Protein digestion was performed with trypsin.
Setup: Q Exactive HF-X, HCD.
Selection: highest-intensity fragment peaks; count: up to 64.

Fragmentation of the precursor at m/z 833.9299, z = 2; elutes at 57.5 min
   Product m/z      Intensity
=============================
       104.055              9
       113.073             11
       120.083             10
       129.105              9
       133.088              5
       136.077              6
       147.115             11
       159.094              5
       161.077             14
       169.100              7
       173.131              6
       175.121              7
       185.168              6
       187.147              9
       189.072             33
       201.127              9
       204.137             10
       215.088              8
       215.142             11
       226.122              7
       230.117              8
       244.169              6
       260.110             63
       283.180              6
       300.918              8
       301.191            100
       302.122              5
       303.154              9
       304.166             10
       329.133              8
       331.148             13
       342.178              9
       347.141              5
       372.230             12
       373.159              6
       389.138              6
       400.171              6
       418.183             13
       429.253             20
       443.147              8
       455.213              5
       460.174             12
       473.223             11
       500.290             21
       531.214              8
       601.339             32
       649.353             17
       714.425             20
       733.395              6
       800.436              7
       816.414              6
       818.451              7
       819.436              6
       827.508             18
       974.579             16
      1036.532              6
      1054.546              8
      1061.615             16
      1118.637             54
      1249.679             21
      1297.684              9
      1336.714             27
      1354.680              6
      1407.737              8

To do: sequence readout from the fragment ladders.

Precursor neutral mass is 1665.845 Da (m/z 833.9299, charge state 2+).

Reading the y ions from the C-terminus, with water plus a proton (19.018) as the start:
y1 147.115: +128.097 = K
y2 204.137: +57.022 = G
y3 301.191: +97.054 = P
y4 372.230: +71.039 = A
y5 429.253: +57.023 = G
y6 500.290: +71.037 = A
y7 601.339: +101.049 = T
y8 714.425: +113.086 = L/I
y9 827.508: +113.083 = L/I
y10 974.579: +147.071 = F
y11 1061.615: +87.036 = S
y12 1118.637: +57.022 = G
y13 1249.679: +131.042 = M
y14 1336.714: +87.035 = S
From the last y ion to the intact peptide (MH+): 330.14 = an unresolved gap

b ions in order from the N-terminus, measured from a proton (1.007):
b2 189.072: +188.065 = perhaps G + M, or S + T (order unknown)
b3 260.110: +71.038 = A
b4 331.148: +71.038 = A
b5 418.183: +87.035 = S

What the steps support is [gap 188.065]AASMGSFLLTAGAPGK; they leave the rest open. L stands for leucine or isoleucine, which have the same mass.

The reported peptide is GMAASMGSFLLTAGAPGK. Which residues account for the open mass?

GM accounts for the 188.065 gap (calc. 188.062).
Whole peptide: calculated 1665.822 Da, measured 1665.845.

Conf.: 99%
Peaks accounted for: 104.055 is immonium M; 120.083 is immonium F; 129.105 is y1-H2O; 147.115 is y1; 161.077 is a2; 169.100 is int. AP; 187.147 is int. LT-CO; 189.072 is b2; 204.137 is y2; 215.142 is int. LT; 226.122 is int. GAP; 230.117 is int. AAS; 260.110 is b3; 283.180 is y3-H2O; 301.191 is y3; 303.154 is a4; 331.148 is b4; 347.141 is int. ASMG; 372.230 is y4; 400.171 is b5-H2O; 418.183 is b5; 429.253 is y5; 500.290 is y6; 531.214 is b6-H2O; 601.339 is y7; 714.425 is y8; 827.508 is y9; 974.579 is y10; 1061.615 is y11; 1118.637 is y12; 1249.679 is y13; 1336.714 is y14